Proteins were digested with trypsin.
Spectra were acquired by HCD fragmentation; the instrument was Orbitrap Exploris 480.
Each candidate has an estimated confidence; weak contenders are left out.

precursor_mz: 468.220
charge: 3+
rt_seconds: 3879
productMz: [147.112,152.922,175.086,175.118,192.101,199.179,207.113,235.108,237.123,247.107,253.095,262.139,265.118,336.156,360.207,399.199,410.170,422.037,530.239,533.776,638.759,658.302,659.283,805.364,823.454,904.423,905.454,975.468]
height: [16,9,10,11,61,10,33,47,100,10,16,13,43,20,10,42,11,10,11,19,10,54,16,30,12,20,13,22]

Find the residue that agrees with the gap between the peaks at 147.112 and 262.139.
Here the gap is 115.027, a match for aspartate (D) with its residue mass of 115.027.

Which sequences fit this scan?
YTYAVFGAMHDK
Match probability: 99%
Alternative assignments: none

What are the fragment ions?
147.112: y1
207.113: int YA-CO
235.108: int YA
237.123: a2
247.107: b2-H2O
253.095: int HD
262.139: y2
265.118: b2
336.156: int TYA
399.199: y3
410.170: b3-H2O
530.239: y4
658.302: y6
805.364: y7
904.423: y8
975.468: y9

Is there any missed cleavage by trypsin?
Zero missed sites.

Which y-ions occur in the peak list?
y1, y2, y3, y4, y6, y7, y8 and y9.

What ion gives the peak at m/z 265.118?
m/z 265.118 = b2; the first 2 residues (YT), charge 1+.

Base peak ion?
The ion at m/z 237.123 is a2, corresponding to the first 2 residues (YT), charge 1+, minus CO.